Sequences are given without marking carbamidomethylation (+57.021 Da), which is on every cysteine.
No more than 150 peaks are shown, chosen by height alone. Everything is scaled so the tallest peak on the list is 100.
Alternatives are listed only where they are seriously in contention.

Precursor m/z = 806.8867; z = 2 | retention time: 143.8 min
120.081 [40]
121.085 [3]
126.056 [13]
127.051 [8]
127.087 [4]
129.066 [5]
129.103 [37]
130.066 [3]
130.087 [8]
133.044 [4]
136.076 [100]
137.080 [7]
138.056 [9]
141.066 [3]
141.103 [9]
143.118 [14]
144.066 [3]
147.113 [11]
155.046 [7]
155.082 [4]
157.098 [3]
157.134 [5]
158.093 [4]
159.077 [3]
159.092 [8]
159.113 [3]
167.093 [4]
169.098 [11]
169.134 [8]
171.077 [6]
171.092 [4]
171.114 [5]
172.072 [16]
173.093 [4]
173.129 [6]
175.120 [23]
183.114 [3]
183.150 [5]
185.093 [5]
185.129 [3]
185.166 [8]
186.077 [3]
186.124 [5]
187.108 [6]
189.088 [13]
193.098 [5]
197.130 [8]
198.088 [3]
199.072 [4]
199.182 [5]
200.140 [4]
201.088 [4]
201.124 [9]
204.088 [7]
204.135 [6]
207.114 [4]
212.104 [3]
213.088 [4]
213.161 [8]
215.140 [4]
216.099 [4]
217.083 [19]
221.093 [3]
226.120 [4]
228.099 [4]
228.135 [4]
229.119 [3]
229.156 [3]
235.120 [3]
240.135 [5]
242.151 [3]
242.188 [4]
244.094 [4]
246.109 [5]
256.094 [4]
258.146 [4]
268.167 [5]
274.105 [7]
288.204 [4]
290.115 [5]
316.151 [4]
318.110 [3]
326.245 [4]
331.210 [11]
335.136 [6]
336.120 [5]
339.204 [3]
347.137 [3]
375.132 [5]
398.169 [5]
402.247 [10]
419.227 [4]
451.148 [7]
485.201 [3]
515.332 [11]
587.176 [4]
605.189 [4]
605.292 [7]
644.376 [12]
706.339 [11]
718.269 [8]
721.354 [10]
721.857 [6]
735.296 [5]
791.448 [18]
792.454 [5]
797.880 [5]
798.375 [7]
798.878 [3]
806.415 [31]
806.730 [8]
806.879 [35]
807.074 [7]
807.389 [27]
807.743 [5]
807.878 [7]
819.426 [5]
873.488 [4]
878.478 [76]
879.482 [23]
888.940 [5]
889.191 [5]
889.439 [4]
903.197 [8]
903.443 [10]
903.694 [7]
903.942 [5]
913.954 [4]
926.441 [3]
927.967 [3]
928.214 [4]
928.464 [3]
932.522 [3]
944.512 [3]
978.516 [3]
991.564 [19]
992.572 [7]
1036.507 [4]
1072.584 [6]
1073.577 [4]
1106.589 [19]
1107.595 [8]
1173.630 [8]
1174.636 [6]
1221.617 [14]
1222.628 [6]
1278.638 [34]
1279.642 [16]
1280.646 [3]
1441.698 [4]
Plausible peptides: {"GNYGDDISFELAGVR": 0.99}
Formula: C70H105N19O25 | Theoretical neutral mass: 1611.7529 Da | Precursor mass error: +3.7 ppm | Explained intensity: 52% | Bonds covered: 12 of 14 | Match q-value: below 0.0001 | Measured neutral mass: 1611.759 Da | Order taken from the database: G1-N2, G13-V14
Marked peaks:
imm. F 120.08
imm. F 13C 121.09
int AG 129.07
int GV-CO 129.10
imm. Y 136.08
imm. Y 13C 137.08
b2-NH3 155.05
int GV 157.10
int LA-CO 157.13
y1-NH3 158.09
b2 172.07
int IS-CO 173.13
y1 175.12
int IS-H2O 183.11
int LA 185.13
int YG-CO 193.10
int IS 201.12
int YG 221.09
int AGV 228.14
int DI 229.12
int LAG 242.15
int DIS 316.15
b3-NH3 318.11
y3 331.21
b3 335.14
int YGD 336.12
b4-NH3 375.13
y4 402.25
int YGDD 451.15
y5 515.33
b6-NH3 605.19
y6 644.38
b7-NH3 718.27
y13++ 721.35
y13++ 13C 721.86
b7 735.30
y7 791.45
y7 13C 792.45
precursor-H2O++ 797.88
precursor-NH3++ 798.38
precursor-NH3++ 13C 798.88
y8 878.48
y8 13C 879.48
y9 991.56
y9 13C 992.57
y10 1106.59
y10 13C 1107.60
y11 1221.62
y11 13C 1222.63
y12 1278.64
y12 13C 1279.64
y12 13C2 1280.65
y13 1441.70

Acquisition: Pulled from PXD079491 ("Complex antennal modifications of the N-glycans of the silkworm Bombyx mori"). The sample material stems from Bombyx mori. Experimental condition: extract: HILIC glycopeptide enrichment, trypsin in-solution digest. Digest: trypsin. Run on Q Exactive HF, fragmented with HCD.